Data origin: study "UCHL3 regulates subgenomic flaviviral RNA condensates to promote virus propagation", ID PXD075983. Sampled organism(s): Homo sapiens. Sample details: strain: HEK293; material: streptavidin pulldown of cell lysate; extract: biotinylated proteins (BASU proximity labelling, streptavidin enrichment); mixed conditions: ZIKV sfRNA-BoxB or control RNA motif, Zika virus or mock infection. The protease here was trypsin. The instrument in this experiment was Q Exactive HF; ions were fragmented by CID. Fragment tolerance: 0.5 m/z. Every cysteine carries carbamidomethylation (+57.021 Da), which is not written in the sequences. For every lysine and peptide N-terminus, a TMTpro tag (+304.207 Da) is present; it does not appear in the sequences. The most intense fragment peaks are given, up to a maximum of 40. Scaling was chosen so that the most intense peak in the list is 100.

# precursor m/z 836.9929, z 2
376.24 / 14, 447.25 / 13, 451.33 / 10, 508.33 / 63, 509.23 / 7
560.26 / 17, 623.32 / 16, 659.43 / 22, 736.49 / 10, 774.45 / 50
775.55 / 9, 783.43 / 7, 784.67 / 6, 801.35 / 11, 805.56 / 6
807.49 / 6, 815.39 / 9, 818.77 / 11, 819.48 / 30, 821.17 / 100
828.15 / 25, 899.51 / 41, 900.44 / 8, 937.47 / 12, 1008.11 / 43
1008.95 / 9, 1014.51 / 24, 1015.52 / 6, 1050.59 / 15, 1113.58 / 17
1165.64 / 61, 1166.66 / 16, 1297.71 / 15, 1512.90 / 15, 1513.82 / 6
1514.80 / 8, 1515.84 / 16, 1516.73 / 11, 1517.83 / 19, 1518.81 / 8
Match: AALVDYLDGK
Probability: 99%
Not ruled out: n/a
Mods: only the fixed ones
Monoisotopic mass: 1671.9693 Da
Cleavages seen: 9 of 9
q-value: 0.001
From protein: Superkiller complex protein 3 (SKIC3, Q6PGP7)
Protein's organism: Homo sapiens
Measured neutral mass: 1671.971 Da
Order not fixed by the main ion series: none
Interpreted peaks: y2 (508.33), b8 (1165.64), b5 (774.45), y5 (899.51), prec-H2O^2 (828.15), y6 (1014.51), b4 (659.43), b3 (560.26), y7 (1113.58), y3 (623.32), b8+i (1166.66), y9 (1297.71), b7 (1050.59), b1 (376.24), b2 (447.25), b6 (937.47), y4 (736.49), y1 (451.33), b5+i (775.55), y5+i (900.44), y2+i (509.23), y6+i (1015.52)